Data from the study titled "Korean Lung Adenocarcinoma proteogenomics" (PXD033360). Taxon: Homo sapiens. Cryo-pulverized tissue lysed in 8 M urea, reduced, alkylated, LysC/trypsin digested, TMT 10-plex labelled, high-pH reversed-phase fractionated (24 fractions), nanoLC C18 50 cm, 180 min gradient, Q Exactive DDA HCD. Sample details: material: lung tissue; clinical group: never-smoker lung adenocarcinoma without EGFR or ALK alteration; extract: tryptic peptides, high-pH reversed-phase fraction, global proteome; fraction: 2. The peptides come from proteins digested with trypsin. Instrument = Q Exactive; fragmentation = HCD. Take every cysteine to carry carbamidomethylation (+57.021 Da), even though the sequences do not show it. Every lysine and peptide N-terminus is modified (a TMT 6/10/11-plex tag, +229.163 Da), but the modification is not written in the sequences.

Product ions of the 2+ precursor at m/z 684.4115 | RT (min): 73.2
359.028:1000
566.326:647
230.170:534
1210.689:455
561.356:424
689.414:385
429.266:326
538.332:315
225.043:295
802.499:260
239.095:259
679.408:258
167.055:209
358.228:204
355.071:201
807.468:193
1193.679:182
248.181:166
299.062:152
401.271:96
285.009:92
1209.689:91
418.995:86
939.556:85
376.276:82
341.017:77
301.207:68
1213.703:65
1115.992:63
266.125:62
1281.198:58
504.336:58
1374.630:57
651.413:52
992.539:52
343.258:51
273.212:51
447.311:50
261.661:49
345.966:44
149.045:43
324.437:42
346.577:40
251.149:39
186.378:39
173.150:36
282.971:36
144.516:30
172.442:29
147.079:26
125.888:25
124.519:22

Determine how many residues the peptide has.
Length: 10 residues.

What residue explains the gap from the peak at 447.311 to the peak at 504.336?
The spacing comes out at 57.025. That corresponds to glycine (G), residue mass 57.021.

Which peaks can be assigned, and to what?
| m/z | ion |
|---|---|
| 376.276 | y1 |
| 447.311 | y2 |
| 504.336 | y3 |
| 561.356 | y4 |
| 689.414 | y5 |
| 802.499 | y6 |
| 939.556 | y7 |
| 301.207 | b1 |
| 358.228 | b2 |
| 429.266 | b3 |
| 566.326 | b4 |
| 679.408 | b5 |
| 807.468 | b6 |
| 992.539 | b9 |
| 273.212 | a1 |
| 401.271 | a3 |
| 538.332 | a4 |
| 651.413 | a5 |
| 266.125 | int(GAH) |
| 230.170 | tag ion |

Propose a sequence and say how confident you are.
  AGAHLQGGAK | 0.99

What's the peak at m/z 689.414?
The m/z 689.414 peak is y5, meaning the last 5 residues (QGGAK), charge 1+.

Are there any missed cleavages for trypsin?
Count: 0.